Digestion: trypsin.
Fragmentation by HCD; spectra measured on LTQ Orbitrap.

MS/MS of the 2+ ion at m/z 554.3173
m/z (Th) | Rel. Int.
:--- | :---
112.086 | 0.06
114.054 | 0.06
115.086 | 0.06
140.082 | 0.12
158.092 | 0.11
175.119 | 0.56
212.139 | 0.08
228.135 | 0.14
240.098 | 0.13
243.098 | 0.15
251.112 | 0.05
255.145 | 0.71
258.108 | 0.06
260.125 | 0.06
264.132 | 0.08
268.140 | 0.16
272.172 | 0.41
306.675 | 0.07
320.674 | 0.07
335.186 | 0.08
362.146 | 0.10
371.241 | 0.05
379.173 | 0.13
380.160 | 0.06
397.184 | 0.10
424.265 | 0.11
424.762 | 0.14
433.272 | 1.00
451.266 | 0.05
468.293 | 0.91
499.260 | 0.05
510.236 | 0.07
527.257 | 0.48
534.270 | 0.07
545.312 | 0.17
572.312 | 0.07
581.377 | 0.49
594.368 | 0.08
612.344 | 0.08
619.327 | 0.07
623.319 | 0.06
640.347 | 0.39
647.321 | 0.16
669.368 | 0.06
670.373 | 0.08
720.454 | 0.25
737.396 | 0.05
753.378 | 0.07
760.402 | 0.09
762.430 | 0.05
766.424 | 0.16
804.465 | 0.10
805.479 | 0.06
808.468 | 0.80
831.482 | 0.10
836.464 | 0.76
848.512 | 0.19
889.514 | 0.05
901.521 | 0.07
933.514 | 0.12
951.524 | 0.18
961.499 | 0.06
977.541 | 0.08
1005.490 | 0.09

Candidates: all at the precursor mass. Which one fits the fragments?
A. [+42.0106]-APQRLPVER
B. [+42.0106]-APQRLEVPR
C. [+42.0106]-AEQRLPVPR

[+42.0106]-AEQRLPVPR, candidate C.

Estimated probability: 0.99
Marked peaks: 175.12 -> y1, 272.17 -> y2, 371.24 -> y3, 468.29 -> y4, 581.38 -> y5, 433.27 -> y7(2+), 114.05 -> b1, 243.10 -> b2, 527.26 -> b4, 264.13 -> b4(2+), 640.35 -> b5, 320.67 -> b5(2+), 737.40 -> b6, 836.46 -> b7, 933.51 -> b8, 158.09 -> y1-NH3, 255.15 -> y2-NH3, 451.27 -> y4-NH3, 720.45 -> y6-NH3, 848.51 -> y7-NH3, 424.76 -> y7-NH3(2+), 510.24 -> b4-NH3, 623.32 -> b5-NH3, 499.26 -> a4, 612.34 -> a5, 808.47 -> a7, 545.31 -> p-H2O(2+), 240.10 -> internal EQ-H2O, 258.11 -> internal EQ, 112.09 -> immonium R-NH3